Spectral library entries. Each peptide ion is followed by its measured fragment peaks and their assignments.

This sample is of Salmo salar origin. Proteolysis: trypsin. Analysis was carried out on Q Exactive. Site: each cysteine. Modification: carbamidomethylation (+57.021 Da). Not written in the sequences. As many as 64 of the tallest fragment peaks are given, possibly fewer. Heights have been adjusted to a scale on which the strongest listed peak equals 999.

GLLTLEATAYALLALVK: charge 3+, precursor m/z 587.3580
171.112  300 b(2),
178.053  189,
184.073  999,
187.144  445 internal-LT-CO,
210.025  282,
215.139  317 internal-LT,
235.108  163 internal-AY,
243.159  218,
246.181  254 y(2),
284.196  194 b(3),
298.212  454 internal-ALL,
306.146  59 internal-AYA,
310.212  120,
348.191  120 internal-YAL,
359.264  205 y(3),
367.234  128 b(4)-H2O,
369.247  198 internal-ALLA,
385.243  140 b(4),
397.284  97,
411.298  57 internal-LLAL,
415.217  100 internal-TLEA,
430.302  392 y(4),
454.344  28,
480.247  31,
482.332  133,
498.255  47,
532.312  155,
536.907  34,
543.386  524 y(5),
570.291  35,
582.405  39,
603.348  135,
609.363  47 b(6)-H2O,
611.340  52,
634.388  46,
645.394  117,
656.470  538 y(6),
704.376  32,
727.508  572 y(7),
781.443  53 b(8)-H2O,
852.478  66 b(9)-H2O,
890.570  323 y(8),
961.599  116 y(9),
1062.655  49 y(10),
1063.659  54 y(10) isotope,
1133.698  63 y(11),
1262.726  59 y(12)
Estimated confidence: 99%

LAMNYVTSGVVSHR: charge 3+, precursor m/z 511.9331
157.133  273 a(2),
175.119  269 y(1),
183.113  60 internal-VT-H2O,
185.128  210 b(2),
201.123  176 internal-VT,
210.025  106,
235.143  130 internal-YV-CO,
246.090  346 internal-MN,
250.118  253 internal-NY-CO,
263.139  60 internal-YV,
278.112  113 internal-NY,
288.202  40,
312.178  70 y(2),
317.126  89 internal-AMN,
349.182  40,
371.203  46 y(7)++,
377.182  97 internal-NYV,
382.184  70 y(3)-NH3,
385.189  38,
399.209  315 y(3),
409.153  157 internal-MNY,
421.727  57 y(8)++,
463.205  45,
481.251  47 y(4)-NH3,
493.617  63,
498.278  457 y(4),
503.258  50,
510.292  43,
529.296  16,
593.272  57 b(5),
597.347  97 y(5),
613.369  17,
617.330  16,
636.346  18,
654.368  410 y(6),
696.372  22,
724.374  38 y(7)-NH3,
725.359  66,
741.399  501 y(7),
778.401  17,
798.418  48,
806.421  44,
824.432  59 y(8)-H2O,
825.427  76 y(8)-NH3,
842.446  999 y(8),
923.498  19 y(9)-H2O,
924.479  19,
941.516  343 y(9),
1063.513  13,
1104.574  138 y(10),
1201.592  13 y(11)-NH3,
1218.630  24 y(11)
Estimated confidence: 99%

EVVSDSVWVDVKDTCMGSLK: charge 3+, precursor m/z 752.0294
159.091  253 imm. W,
173.128  121,
183.113  404,
187.107  126 internal-VS,
201.123  999 a(2),
210.025  546,
226.118  115,
229.118  430 b(2),
258.160  146 internal-VW-CO,
272.087  214 internal-SDS-H2O,
284.124  125 internal-VSD-H2O,
286.155  143 internal-VW,
290.097  158 internal-SDS,
302.134  87 internal-VSD,
310.176  133 b(3)-H2O,
343.159  86,
348.187  85,
371.155  308,
384.155  39,
389.165  93 internal-VSDS,
397.208  42 b(4)-H2O,
401.181  117 internal-WVD,
404.250  110 y(4),
435.269  81,
461.271  86,
470.222  39,
484.090  39,
488.226  43,
520.253  74 y(9)++,
535.289  89 y(5),
557.230  63,
569.783  69 y(10)++,
570.291  82,
575.246  82,
627.296  104 y(11)++,
656.300  67,
674.315  77,
676.835  78 y(12)++,
695.322  43 y(6),
722.450  72,
737.420  86,
754.416  41,
769.872  289 y(13)++,
774.382  76,
796.368  236 y(7),
800.476  75,
819.903  80,
862.929  131 y(15)++,
873.450  42,
893.512  111,
911.389  311 y(8),
920.433  102 y(16)++,
963.940  197 y(17)++,
964.453  225,
1010.498  67,
1013.973  75,
1039.493  305 y(9),
1088.586  41,
1138.554  248 y(10),
1161.563  35,
1253.583  530 y(11),
1352.644  239 y(12),
1538.720  161 y(13),
1539.733  190 y(13) isotope
Estimated confidence: 99%

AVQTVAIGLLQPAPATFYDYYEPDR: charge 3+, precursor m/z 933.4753
169.097  317 internal-PA,
175.119  329 y(1),
183.076  111,
200.102  442,
210.025  106,
212.103  287,
226.118  111 internal-QP,
242.149  445 internal-LQ,
252.134  147 internal-PAT-H2O,
270.144  183 internal-PAT,
284.196  231 internal-VAI,
299.171  209 b(3),
311.170  160,
325.187  111,
353.217  121,
355.233  166 internal-LLQ,
363.166  260,
370.171  111 y(3)-NH3,
382.208  491 b(4)-H2O,
387.199  521 y(3),
400.221  235 b(4),
424.255  166,
436.221  121,
476.251  55,
481.275  453 b(5)-H2O,
499.286  149 b(5),
516.245  213 y(4),
537.339  62,
552.314  198 b(6)-H2O,
565.264  50,
570.325  186 b(6),
665.387  125,
679.303  275 y(5),
683.405  58 b(7),
695.300  111 internal-PATFYD,
710.394  56,
722.416  156 b(8)-H2O,
740.428  159 b(8),
759.829  150 y(12)-H2O++,
768.834  105 y(12)++,
814.502  54,
826.344  178,
835.512  54 b(9)-H2O,
842.364  597 y(6),
853.512  135 b(9),
864.379  54,
895.479  64,
907.902  117 y(15)-H2O++,
957.395  380 y(7),
963.443  118,
986.372  366,
1085.434  242,
1120.456  513 y(8),
1123.467  60,
1198.531  152,
1267.522  222 y(9),
1345.581  49,
1368.577  294 y(10),
1384.797  68,
1417.638  51,
1439.619  123 y(11),
1536.660  999 y(12),
1607.712  51 y(13),
1704.770  545 y(14)
Estimated confidence: 95%

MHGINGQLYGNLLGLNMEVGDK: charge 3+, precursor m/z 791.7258
171.113  95,
175.119  140,
181.061  156,
199.108  93,
216.098  300,
226.118  63,
249.160  101,
269.106  195 b(2),
277.154  72,
280.165  107,
285.156  144 internal-GIN,
298.176  94,
319.161  223 y(3),
326.128  85 b(3),
335.134  116 internal-YGN,
370.209  75,
375.133  77 internal-NME,
381.213  59,
411.261  48,
416.261  47,
418.230  271 y(4),
439.211  58 b(4),
448.233  188,
459.264  134,
529.267  62 y(5)-H2O,
539.321  59,
545.236  54,
547.274  114 y(5),
553.253  64 b(5),
593.274  60 b(11)++,
610.277  80 b(6),
620.353  81,
627.298  72,
644.305  43,
649.819  104 b(12)++,
667.377  115,
678.312  124 y(6),
691.322  104,
721.305  46 b(7)-NH3,
733.440  59,
738.334  330 b(7),
775.336  54,
780.465  86,
783.429  60,
807.395  115,
820.356  136,
851.419  403 b(8),
905.439  115 y(8),
917.526  139,
919.430  172,
962.460  738 y(9),
1003.516  215,
1004.524  296,
1014.482  110 b(9),
1030.600  138,
1075.544  318 y(10),
1080.587  233,
1129.567  999,
1185.545  189 b(11),
1188.626  47 y(11),
1242.652  225,
1298.625  67 b(12),
1379.712  304,
1492.792  89
Estimated confidence: 99%

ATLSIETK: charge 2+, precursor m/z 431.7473
169.133  210,
173.092  119 b(2),
175.119  129,
187.144  117,
197.128  141,
248.160  306 y(2),
276.156  36,
303.214  69,
330.167  62 internal-SIE,
333.700  137,
359.192  199 y(3)-H2O,
377.201  87 y(3),
382.226  230,
422.274  47,
465.281  115,
482.307  235,
490.292  97 y(4),
500.357  28,
559.306  36 y(5)-H2O,
569.341  130,
577.321  360 y(5),
591.238  27,
648.382  45,
649.377  48,
666.392  999,
672.383  39 y(6)-H2O,
690.401  238 y(6),
763.451  16,
791.446  27 y(7)
Estimated confidence: 99%